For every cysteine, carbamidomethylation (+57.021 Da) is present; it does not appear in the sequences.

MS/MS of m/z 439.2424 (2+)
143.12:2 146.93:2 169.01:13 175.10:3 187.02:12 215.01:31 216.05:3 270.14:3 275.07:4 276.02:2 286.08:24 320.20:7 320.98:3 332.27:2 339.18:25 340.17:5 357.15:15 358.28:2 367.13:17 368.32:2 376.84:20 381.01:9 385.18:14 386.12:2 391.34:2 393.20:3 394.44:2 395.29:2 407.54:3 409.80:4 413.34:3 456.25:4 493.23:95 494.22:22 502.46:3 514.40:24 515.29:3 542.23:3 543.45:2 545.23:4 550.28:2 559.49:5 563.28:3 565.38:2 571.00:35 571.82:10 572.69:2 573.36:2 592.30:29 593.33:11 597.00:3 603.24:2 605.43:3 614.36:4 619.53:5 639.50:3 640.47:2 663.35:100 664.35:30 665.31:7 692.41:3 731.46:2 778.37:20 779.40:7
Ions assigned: y3 +GAK = 275.07, y5 +AF = 493.23, y6 +V = 592.30, y7 +A = 663.35, y8 +D = 778.37, b2 +VD = 215.01, b3 +A = 286.08, b4 +V = 385.18, b5 +A = 456.25, b6 +F = 603.24, b4-H2O = 367.13, a2 = 187.02, a4 = 357.15, b4-H2O isotope = 368.32, b4 isotope = 386.12, y5 isotope = 494.22, y6 isotope = 593.33, y7 isotope = 664.35, y8 isotope = 779.40
Assignment: VDAVAFGAK
Confidence: high
Alternatives: none in contention
Mods: none | Molecular formula: C40H64N10O12 | Precursor error: -0.3 ppm | Intensity explained: 64% | Backbone bonds with an ion: 6 of 8 | From protein: Prostaglandin F2alpha synthase (TCDM_00059, V5BT91) | Residues: 330-338 | Organism: Trypanosoma cruzi | Measured neutral mass: 876.470 Da

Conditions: Species of origin: Trypanosoma cruzi Dm28c. The sample: strain: Dm28c; genotype: wild type. Proteins were proteolysed with trypsin. Instrument | LTQ Orbitrap XL ETD. Fragment tolerance: 0.5 m/z.